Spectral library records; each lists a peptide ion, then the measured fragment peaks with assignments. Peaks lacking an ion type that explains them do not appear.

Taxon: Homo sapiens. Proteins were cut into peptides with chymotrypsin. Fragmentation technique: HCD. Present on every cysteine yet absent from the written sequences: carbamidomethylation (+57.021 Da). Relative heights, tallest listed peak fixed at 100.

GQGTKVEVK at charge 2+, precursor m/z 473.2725
129.103 100 y1-H2O
130.087 18 y1-NH3
147.113 37 y1
169.061 24 b2-NH3
186.088 37 b2
228.171 12 y2-H2O
229.155 13 y2-NH3
246.182 51 y2
380.733 16 y7(2+)
436.250 14 y8-NH3(2+)
464.761 19 precursor-NH3(2+)
602.389 9 y5
700.365 28 b7
703.436 9 y6
760.459 75 y7
799.434 11 b8
Confidence in the match: near certain

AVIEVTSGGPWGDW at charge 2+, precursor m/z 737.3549
143.118 13 a2
159.092 39 imm. W
171.113 27 b2
205.098 100 y1
243.135 25 int IE
284.140 11 int PW
284.198 26 b3
320.125 36 y2
342.203 19 int VIE
377.147 10 y3
385.246 12 a4
413.241 63 b4
456.189 22 int PWGD
484.315 10 a5
512.309 22 b5
613.357 17 b6
660.279 48 y5
717.301 24 y6
774.323 15 y7
814.433 17 b9
861.354 24 y8
962.401 34 y9
1061.469 10 y10
Confidence in the match: near certain